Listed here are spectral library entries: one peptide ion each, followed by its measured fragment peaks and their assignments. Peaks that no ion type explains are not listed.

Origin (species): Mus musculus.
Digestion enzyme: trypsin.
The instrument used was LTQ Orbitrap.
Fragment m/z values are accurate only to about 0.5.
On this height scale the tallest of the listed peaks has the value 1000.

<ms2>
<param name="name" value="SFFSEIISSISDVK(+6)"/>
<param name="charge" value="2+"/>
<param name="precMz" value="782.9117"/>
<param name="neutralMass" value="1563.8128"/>
<productMz>252.18 367.26 441.09 454.29 455.39 567.13 580.31 654.51 655.43 693.16 711.29 723.48 741.37 742.42 824.13 825.12 854.39 855.55 893.32 894.25 967.41 1111.38 1183.53 1198.44 1199.49 1412.50</productMz>
<intensity>133 520 68 438 169 147 74 582 255 179 205 72 1000 203 445 210 433 114 265 113 238 83 158 443 361 226</intensity>
<ann>"y2" "y3" "a4" "y4" "y4 iso1" "y5" "b5-H2O" "y6" "y6 iso1" "b6-H2O" "b6" "y7-H2O" "y7" "y7 iso1" "b7" "b7 iso1" "y8" "y8 iso1" "b8-H2O" "b8-H2O iso1" "y9" "b10" "y11" "b11" "b11 iso1" "b13"</ann>
</ms2>
Estimated probability: 0.99

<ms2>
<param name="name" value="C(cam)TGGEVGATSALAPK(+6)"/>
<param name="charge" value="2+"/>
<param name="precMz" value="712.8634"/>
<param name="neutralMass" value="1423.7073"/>
<productMz>250.27 321.23 376.13 416.20 434.27 487.05 505.24 592.36 632.90 661.27 676.29 703.86 764.50 821.27 920.53 1086.38 1104.51 1157.34 1163.51 1175.31</productMz>
<intensity>119 192 64 102 93 75 138 82 191 89 327 809 99 1000 467 185 235 309 312 287</intensity>
<ann>"y2" "y3" "b4" "y4-H2O" "y4" "b5-H2O" "y5 or b5" "y6" "y14++" "b7" "y7-NH3" "precursor-H2O++" "y8" "y9" "y10" "b12-H2O" "b12" "b13-H2O" "y13" "b13"</ann>
</ms2>
Estimated probability: 0.99

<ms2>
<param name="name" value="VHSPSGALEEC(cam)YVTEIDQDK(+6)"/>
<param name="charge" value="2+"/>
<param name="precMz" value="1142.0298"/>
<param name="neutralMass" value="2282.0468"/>
<productMz>324.29 396.45 511.30 512.27 618.39 624.33 731.59 749.39 753.47 854.43 855.56 860.63 878.46 953.58 980.43 989.63 1007.48 1008.63 1015.22 1023.98 1066.18 1092.44 1098.72 1116.72 1259.70 1276.62 1277.77 1330.62 1331.47 1387.75 1405.62 1406.74 1411.70 1429.67 1430.65 1512.61 1516.77 1517.95 1530.75 1534.78 1535.83 1641.87 1647.88 1648.72 1659.82 1660.87 1719.03 1719.91 1772.96 1774.00 1775.89 1862.87 1869.91 1870.79 1888.06 1888.98 1942.03 1943.17 1960.02 1961.08</productMz>
<intensity>50 34 157 34 76 207 75 74 113 365 59 57 181 168 574 52 199 52 144 667 194 143 48 107 32 245 75 151 53 69 352 87 38 401 144 54 48 33 68 264 81 44 231 33 200 68 44 36 208 101 85 57 38 39 209 109 64 52 1000 400</intensity>
<ann>"b3" "y3" "y4" "y4 iso1" "b7-H2O" "y5" "b8-H2O" "b8" "y6" "y7" "y7 iso1" "b9-H2O" "b9" "y8" "y17++" "b10-H2O" "b10" "b10 iso1" "y18-H2O++" "y18++" "b19++" "y19++" "y9-H2O" "y9" "y10-NH3" "y10" "y10 iso1" "b12" "b12 iso1" "y11-H2O" "y11" "y11 iso1" "b13-H2O" "b13" "b13 iso1" "b14-H2O" "y12-H2O" "y12-H2O iso1" "b14" "y12" "y12 iso1" "b15-H2O" "y13" "y13 iso1" "b15" "b15 iso1" "y14" "y14 iso1" "b16" "b16 iso1" "y15" "y16" "b17-H2O" "b17-H2O iso1" "b17" "b17 iso1" "y17-H2O" "y17-H2O iso1" "y17" "y17 iso1"</ann>
</ms2>
Estimated probability: 0.99

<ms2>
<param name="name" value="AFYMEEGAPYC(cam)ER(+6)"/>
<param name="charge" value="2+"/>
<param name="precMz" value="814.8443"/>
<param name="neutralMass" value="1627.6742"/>
<productMz>470.28 633.29 642.35 705.81 730.29 731.39 771.33 772.40 801.47 858.43 859.37 899.34 900.40 987.48 1116.61 1117.63 1159.47 1247.56 1319.52</productMz>
<intensity>43 140 28 63 1000 36 117 18 104 227 16 448 49 133 76 15 27 46 45</intensity>
<ann>"y3" "y4" "b5" "y11++" "y5" "y5 iso1" "b6" "b6 iso1" "y6" "y7" "y7 iso1" "b8" "b8 iso1" "y8" "y9" "y9 iso1" "b10" "y10" "b11"</ann>
</ms2>
Estimated probability: 0.99